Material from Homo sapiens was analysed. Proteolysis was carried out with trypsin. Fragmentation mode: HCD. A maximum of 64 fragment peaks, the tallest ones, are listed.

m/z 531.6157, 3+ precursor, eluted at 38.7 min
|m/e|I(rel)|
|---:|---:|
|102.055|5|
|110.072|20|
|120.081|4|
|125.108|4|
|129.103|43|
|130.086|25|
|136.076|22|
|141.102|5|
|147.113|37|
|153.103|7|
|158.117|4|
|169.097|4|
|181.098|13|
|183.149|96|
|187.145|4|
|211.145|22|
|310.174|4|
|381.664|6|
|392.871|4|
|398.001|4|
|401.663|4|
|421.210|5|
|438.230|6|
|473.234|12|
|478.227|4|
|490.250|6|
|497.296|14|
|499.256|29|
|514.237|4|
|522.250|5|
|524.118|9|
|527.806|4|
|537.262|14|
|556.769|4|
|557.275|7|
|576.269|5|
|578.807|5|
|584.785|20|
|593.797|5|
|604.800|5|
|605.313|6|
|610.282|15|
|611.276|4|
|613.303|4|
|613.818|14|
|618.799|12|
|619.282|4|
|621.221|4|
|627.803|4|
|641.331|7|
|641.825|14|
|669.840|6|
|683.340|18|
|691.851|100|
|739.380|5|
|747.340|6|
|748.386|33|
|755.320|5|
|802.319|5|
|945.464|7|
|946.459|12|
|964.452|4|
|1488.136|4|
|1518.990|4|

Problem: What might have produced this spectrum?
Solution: PITIGRHAHGDQYK - 99%

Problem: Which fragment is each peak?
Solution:
- 691.851: y12++
- 183.149: a2
- 129.103: y1-H2O
- 147.113: y1
- 748.386: y13++
- 130.086: y1-NH3
- 136.076: imm Y
- 211.145: b2
- 110.072: imm H
- 584.785: y10++
- 683.340: y12-NH3++
- 610.282: y5
- 641.331: y11++
- 438.230: y3
- 747.340: y6
- 576.269: y10-NH3++
- 421.210: y3-NH3
- 739.380: y13-H2O++
- 478.227: y8++
- 310.174: y2

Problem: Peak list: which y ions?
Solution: y1, y2, y3, y5, y6, y8, y10, y11, y12 and y13.

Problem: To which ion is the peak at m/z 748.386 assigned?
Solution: m/z 748.386, ion y13++, the last 13 residues (ITIGRHAHGDQYK), charge 2+.